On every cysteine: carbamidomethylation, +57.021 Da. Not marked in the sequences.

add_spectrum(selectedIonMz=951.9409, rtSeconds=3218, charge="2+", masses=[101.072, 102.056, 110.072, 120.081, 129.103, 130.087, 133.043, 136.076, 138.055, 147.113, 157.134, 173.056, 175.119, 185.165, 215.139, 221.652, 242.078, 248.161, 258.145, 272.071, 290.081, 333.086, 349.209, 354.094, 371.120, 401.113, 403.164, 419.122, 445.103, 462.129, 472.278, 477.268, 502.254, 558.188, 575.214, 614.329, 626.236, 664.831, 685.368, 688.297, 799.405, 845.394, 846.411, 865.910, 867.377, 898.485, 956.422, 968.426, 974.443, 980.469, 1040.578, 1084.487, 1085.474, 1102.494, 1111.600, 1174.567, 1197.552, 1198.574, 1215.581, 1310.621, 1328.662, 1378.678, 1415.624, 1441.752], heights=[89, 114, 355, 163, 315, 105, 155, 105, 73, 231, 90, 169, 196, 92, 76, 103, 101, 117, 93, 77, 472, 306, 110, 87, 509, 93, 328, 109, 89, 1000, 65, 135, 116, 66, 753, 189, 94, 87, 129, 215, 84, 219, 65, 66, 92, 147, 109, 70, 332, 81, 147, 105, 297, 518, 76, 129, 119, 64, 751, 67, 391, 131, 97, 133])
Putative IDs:
1. [+43.0058]-ECELLLQECAHQTTK	very strong, 99%
Calculated monoisotopic mass: 1901.8611 Da; Precursor mass error: +3.2 ppm; Explained intensity: 69%; Cleavages seen: 14 of 14; Observed mass: 1901.867 Da; Order not fixed by the main ion series: none
Fragment matches:
101.072 → Q immonium
102.056 → E immonium
110.072 → H immonium
129.103 → y1-H2O
130.087 → y1-NH3
133.043 → C(cam) immonium
147.113 → y1
173.056 → b1
248.161 → y2
272.071 → internal CE-H2O
290.081 → internal CE
333.086 → b2
349.209 → y3
403.164 → internal CEL
462.129 → b3
477.268 → y4
575.214 → b4
614.329 → y5
664.831 → y11++
685.368 → y6
688.297 → b5
845.394 → y7
865.910 → y14++
956.422 → y8-H2O
974.443 → y8
1084.487 → y9-H2O
1085.474 → y9-NH3
1102.494 → y9
1215.581 → y10
1328.662 → y11
1441.752 → y12

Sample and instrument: The sample was obtained from Homo sapiens. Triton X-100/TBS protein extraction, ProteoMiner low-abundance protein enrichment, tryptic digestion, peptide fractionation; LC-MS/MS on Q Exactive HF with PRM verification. Conditions of this sample: material: liver tissue; method: LC-MS/MS, Q Exactive HF. The peptides come from proteins digested with trypsin. Fragmentation method: HCD.